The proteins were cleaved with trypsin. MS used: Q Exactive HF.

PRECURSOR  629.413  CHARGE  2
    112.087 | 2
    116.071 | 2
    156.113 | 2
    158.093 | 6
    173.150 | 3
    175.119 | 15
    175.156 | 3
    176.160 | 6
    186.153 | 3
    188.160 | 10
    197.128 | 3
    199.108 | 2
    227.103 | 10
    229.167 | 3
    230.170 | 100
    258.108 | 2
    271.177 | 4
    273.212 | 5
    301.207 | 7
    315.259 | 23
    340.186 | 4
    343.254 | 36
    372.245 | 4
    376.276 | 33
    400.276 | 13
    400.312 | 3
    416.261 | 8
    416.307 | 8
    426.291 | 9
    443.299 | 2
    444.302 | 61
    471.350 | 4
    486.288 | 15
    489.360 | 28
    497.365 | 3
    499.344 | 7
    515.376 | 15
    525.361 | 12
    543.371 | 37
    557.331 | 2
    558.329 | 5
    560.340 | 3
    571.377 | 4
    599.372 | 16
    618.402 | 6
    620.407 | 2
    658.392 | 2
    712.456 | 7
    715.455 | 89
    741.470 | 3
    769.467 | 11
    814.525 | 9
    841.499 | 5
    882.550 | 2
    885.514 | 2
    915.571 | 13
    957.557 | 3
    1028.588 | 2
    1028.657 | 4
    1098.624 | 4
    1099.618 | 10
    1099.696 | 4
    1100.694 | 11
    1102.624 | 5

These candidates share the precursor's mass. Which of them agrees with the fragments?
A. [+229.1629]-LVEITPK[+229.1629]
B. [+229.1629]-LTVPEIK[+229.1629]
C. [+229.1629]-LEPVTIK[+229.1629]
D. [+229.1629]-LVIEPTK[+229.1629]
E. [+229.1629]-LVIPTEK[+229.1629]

B, i.e. [+229.1629]-LTVPEIK[+229.1629]. Matched ions (b and y): 5 for A, 11 for B, 6 for C, 4 for D and 4 for E.

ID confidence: near certain, 99%
Peak identities: {"197.128": "int VP", "199.108": "int PE-CO", "227.103": "int PE", "230.170": "whole tag", "315.259": "a1+", "340.186": "int PEI", "343.254": "b1+", "376.276": "y1+", "416.307": "a2+", "426.291": "b2-H2O+", "444.302": "b2+", "471.350": "y2-H2O+", "489.360": "y2+", "515.376": "a3+", "525.361": "b3-H2O+", "543.371": "b3+", "618.402": "y3+", "620.407": "prec-H2O++", "715.455": "y4+", "741.470": "a5+", "769.467": "b5+", "814.525": "y5+", "882.550": "b6+", "915.571": "y6+"}
Further peaks fit a co-eluting peptide: [+229.1629]-AANLLEQLR, 2+, precursor 628.88. Ions: y1+ 175.119, b2+ 372.245, y3+ 416.261, b3+ 486.288, b4+ 599.372, y5+ 658.392, b5+ 712.456, b6+ 841.499, y7+ 885.514